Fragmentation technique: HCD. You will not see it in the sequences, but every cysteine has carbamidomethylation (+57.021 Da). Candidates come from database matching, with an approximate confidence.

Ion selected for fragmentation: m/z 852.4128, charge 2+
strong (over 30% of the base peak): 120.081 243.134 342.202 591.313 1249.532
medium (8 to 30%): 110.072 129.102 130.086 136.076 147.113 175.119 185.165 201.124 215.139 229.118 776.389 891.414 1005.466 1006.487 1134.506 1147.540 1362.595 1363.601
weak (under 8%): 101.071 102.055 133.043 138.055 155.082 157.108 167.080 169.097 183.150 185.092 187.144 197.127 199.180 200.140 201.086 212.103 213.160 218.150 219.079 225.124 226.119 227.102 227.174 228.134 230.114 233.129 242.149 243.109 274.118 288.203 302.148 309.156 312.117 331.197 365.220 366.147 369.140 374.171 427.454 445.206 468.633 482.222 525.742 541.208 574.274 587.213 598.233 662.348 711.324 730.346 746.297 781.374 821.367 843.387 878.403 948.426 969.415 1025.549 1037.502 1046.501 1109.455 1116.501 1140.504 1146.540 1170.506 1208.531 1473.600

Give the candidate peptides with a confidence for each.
{"IEVLDENDNAPEFAK": 0.99}

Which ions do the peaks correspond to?
102.055  imm(E)
120.081  imm(F)
129.102  y1-H2O
130.086  y1-NH3
147.113  y1
169.097  int AP
185.165  int VL-CO
200.140  y2-H2O
201.124  y2-NH3
213.160  int VL
215.139  a2
218.150  y2
225.124  b2-H2O
227.102  int PE
229.118  int EV
243.134  b2
342.202  b3
365.220  y3
374.171  int PEF
445.206  int APEF
591.313  y5
662.348  y6
776.389  y7
891.414  y8
1005.466  y9
1116.501  y10-H2O
1134.506  y10
1249.532  y11

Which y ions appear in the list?
y1, y2, y3, y5, y6, y7, y8, y9, y10 and y11.

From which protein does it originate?
Cadherin-5 (CDH5, P33151), residues 467 to 481.